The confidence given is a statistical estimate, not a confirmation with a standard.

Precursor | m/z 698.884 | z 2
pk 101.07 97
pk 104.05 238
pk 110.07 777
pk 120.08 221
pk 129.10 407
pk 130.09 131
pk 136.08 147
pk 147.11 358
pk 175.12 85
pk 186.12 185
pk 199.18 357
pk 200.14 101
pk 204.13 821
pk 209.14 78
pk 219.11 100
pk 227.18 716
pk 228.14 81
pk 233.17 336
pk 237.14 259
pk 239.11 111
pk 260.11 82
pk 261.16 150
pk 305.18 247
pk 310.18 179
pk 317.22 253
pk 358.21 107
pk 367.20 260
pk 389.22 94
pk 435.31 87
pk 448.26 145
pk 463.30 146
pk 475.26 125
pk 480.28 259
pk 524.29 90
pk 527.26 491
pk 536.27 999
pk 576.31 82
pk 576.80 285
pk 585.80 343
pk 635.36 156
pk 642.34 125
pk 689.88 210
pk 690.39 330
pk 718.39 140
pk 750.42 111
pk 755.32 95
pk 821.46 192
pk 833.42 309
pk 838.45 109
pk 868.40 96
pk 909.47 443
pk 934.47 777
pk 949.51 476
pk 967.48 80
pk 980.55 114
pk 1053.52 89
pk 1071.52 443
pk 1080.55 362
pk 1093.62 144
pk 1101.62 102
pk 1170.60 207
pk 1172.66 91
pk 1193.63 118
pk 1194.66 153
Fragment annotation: y(1) +K 147.11, y(2) +G 204.13, y(3) +I 317.22, y(4) +M 448.26, y(5) +Q 576.31, y(7) +AA 718.39, y(8) +D 833.42, y(9) +T 934.47, y(10) +H 1071.52, y(10)++ 536.27, y(11) +V 1170.60, y(11)++ 585.80, y(12)++ +L 642.34, b(2) +IL 227.18, b(4) +VH 463.30, b(7) +TDA 750.42, b(8) +A 821.46, b(9) +Q 949.51, b(9)++ 475.26, b(10) +M 1080.55, b(11) +I 1193.63, y(1)-H2O 129.10, y(1)-NH3 130.09, y(2)-H2O 186.12, y(10)-H2O 1053.52, y(10)-H2O++ 527.26, y(11)-H2O++ 576.80, a(2) 199.18, a(4) 435.31, parent-H2O++ 689.88, internal VH-CO 209.14, internal VH 237.14, internal HT 239.11, internal QM 260.11, imm. Q 101.07, imm. M 104.05, imm. H 110.07, parent-H2O++ isotope 690.39
Candidate: ILVHTDAAQMIGK
P(correct): 0.99
Lower-ranked matches: none in contention
PTMs: none | Chemical formula: C61H105N17O18S | Calculated mass: 1395.7544 Da | Matched intensity: 74% | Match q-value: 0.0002 | Species: Gallus gallus | Precursor neutral mass: 1395.753 Da | Order not shown by the fragments: none

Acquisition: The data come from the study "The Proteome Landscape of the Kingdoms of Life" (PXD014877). Proteins were proteolysed with trypsin. Mass spectrometer: Q Exactive. Fragmentation method: HCD.